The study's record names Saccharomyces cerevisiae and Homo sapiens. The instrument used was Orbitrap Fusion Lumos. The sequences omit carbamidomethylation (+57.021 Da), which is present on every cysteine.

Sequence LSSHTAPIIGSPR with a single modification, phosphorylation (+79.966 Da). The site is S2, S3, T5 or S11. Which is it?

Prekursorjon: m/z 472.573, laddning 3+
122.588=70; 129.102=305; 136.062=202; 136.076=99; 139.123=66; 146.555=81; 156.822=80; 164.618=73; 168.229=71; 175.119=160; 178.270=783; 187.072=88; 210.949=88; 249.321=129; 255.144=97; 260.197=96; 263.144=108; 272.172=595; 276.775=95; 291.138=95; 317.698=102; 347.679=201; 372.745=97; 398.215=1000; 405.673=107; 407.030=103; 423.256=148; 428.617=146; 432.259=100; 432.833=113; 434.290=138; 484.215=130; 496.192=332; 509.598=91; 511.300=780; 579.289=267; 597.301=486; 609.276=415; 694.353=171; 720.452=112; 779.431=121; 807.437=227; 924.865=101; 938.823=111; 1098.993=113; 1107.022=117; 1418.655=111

Site assignment: S11 (LSSHTAPIIGS[+79.9663]PR). y4 at 496.192, b6 at 597.301 and y5 at 609.276 can be explained by S11 but not by T5. The ion evidence from y4 at 496.192, b6 at 597.301 and y5 at 609.276 matches a modified S11 and not a modification on S3. It is S11, and not S2, that fits y4 at 496.192, b6 at 597.301 and y5 at 609.276.

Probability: 99%
Annotation: 175.119 [y1], 255.144 [y2-NH3], 272.172 [y2], 347.679 [b7 2+], 398.215 [y4-H3PO4], 496.192 [y4], 511.300 [y5-H3PO4], 579.289 [b6-H2O], 597.301 [b6], 609.276 [y5], 694.353 [b7], 779.431 [a8], 807.437 [b8]